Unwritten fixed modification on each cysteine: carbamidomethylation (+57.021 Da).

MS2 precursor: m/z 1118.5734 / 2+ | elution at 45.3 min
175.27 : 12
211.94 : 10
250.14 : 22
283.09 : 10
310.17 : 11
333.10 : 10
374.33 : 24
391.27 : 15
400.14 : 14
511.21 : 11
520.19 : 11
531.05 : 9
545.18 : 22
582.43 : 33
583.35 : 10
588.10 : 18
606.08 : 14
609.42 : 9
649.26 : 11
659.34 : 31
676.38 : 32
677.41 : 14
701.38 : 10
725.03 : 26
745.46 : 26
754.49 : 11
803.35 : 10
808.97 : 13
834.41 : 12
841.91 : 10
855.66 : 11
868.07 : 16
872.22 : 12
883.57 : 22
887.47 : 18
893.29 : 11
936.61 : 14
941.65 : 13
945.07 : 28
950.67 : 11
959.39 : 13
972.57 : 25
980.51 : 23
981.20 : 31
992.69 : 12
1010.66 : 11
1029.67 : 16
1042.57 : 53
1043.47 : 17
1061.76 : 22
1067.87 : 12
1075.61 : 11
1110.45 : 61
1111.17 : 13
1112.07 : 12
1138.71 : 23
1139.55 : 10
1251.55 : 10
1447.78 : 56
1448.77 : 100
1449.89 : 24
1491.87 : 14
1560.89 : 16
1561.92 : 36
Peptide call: NYAQQALPVLQQHYAHAQR (near certain, 99%)
Mods: none
Error: +1.1 ppm
Explained intensity: 29%
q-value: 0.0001
Taxon: Methylorubrum extorquens
Residues whose order the peaks leave open: Y2-A6, P8-L10, Q12-H13, A17-Q18
Fragment ions:
175.27 : 12 [y1]
211.94 : 10 [?]
250.14 : 22 [a2]
283.09 : 10 [?]
310.17 : 11 [?]
333.10 : 10 [?]
374.33 : 24 [y3]
391.27 : 15 [?]
400.14 : 14 [?]
511.21 : 11 [y4]
520.19 : 11 [?]
531.05 : 9 [?]
545.18 : 22 [?]
582.43 : 33 [y5]
583.35 : 10 [y5 isotope]
588.10 : 18 [?]
606.08 : 14 [?]
609.42 : 9 [?]
649.26 : 11 [?]
659.34 : 31 [b6-NH3]
676.38 : 32 [b6]
677.41 : 14 [b6 isotope]
701.38 : 10 [?]
725.03 : 26 [?]
745.46 : 26 [y6]
754.49 : 11 [?]
803.35 : 10 [?]
808.97 : 13 [?]
834.41 : 12 [?]
841.91 : 10 [?]
855.66 : 11 [?]
868.07 : 16 [?]
872.22 : 12 [?]
883.57 : 22 [?]
887.47 : 18 [?]
893.29 : 11 [?]
936.61 : 14 [?]
941.65 : 13 [?]
945.07 : 28 [?]
950.67 : 11 [?]
959.39 : 13 [?]
972.57 : 25 [?]
980.51 : 23 [?]
981.20 : 31 [?]
992.69 : 12 [?]
1010.66 : 11 [y8]
1029.67 : 16 [?]
1042.57 : 53 [?]
1043.47 : 17 [?]
1061.76 : 22 [y18²⁺]
1067.87 : 12 [?]
1075.61 : 11 [?]
1110.45 : 61 [?]
1111.17 : 13 [?]
1112.07 : 12 [?]
1138.71 : 23 [y9]
1139.55 : 10 [y9 isotope]
1251.55 : 10 [?]
1447.78 : 56 [y12]
1448.77 : 100 [?]
1449.89 : 24 [?]
1491.87 : 14 [b13]
1560.89 : 16 [y13]
1561.92 : 36 [?]

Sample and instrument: Organism(s): Methylorubrum extorquens PA1. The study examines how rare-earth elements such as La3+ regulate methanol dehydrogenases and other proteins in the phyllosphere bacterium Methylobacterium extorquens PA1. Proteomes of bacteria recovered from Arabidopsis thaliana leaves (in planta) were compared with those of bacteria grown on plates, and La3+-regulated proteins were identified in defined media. Experimental condition: strain: PA1; material: bacterial cells; setting: in planta (Arabidopsis thaliana phyllosphere). Digestion was done with trypsin. Instrument and fragmentation method: Orbitrap Fusion, HCD. Fragments were measured at unit resolution, so match them within 0.5 m/z.